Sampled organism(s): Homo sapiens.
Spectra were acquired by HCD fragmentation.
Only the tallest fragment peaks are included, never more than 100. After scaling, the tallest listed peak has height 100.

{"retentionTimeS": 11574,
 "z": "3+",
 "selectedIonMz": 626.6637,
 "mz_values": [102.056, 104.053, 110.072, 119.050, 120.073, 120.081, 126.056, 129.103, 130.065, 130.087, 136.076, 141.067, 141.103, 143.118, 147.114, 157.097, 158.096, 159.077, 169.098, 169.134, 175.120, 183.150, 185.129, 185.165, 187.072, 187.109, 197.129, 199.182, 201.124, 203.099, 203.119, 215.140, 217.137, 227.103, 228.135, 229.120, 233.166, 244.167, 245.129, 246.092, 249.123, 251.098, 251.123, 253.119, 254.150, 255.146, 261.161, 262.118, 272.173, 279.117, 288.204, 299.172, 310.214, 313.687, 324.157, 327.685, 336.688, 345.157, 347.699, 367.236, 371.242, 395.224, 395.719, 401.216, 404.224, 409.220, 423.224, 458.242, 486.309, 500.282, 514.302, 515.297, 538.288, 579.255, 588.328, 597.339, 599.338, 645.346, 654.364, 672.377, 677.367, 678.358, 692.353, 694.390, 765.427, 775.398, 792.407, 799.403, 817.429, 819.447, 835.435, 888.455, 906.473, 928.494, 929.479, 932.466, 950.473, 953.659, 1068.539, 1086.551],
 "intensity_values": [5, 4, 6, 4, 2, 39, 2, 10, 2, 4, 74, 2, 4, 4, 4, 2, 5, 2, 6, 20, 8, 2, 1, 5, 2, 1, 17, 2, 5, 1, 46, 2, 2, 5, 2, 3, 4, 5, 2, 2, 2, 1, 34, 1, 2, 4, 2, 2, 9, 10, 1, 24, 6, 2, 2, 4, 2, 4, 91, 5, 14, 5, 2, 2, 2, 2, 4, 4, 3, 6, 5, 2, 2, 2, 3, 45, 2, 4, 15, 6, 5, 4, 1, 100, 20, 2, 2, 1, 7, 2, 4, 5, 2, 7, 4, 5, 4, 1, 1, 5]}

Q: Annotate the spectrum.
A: {"y_1 +R": 175.120, "y_2 +P": 272.173, "y_3 +V": 371.242, "y_4 +E": 500.282, "y_5 +P": 597.339, "y_5^2+": 299.172, "y_6 +P": 694.390, "y_6^2+": 347.699, "y_7 +A": 765.427, "y_8 +Y": 928.494, "y_10 +GT": 1086.551, "b_2 +FM": 279.117, "b_5 +PVL": 588.328, "b_6 +G": 645.346, "b_7 +F": 792.407, "y_1-NH3": 158.096, "y_2-NH3": 255.146, "y_6-NH3": 677.367, "b_9-H2O": 932.466, "a_2": 251.123, "GT-H2O internal": 141.067, "AP-CO internal": 141.103, "GT internal": 159.077, "AP internal": 169.098, "PV-CO internal": 169.134, "PV internal": 197.129, "EV-CO internal": 201.124, "PE internal": 227.103, "EV internal": 229.120, "GFG internal": 262.118, "PVL internal": 310.214, "PPE internal": 324.157, "PVLG internal": 367.236, "PPEV internal": 423.224, "PVLGF internal": 514.302, "imm. E": 102.056, "imm. M": 104.053, "imm. F": 120.081, "imm. Y": 136.076}

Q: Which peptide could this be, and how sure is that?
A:
  FMPVLGFGTYAPPEVPR, probability 99%

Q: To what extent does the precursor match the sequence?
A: From the calculated m/z, 626.6588, an error of +7.8 ppm follows.

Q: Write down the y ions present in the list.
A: y1, y2, y3, y4, y5, y6, y7, y8 and y10.

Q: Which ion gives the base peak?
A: The ion at m/z 694.390 is y_6, corresponding to the last 6 residues (PPEVPR), charge 1+.

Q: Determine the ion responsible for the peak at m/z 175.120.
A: Identity of m/z 175.120: y_1 - the last residue (R), charge 1+.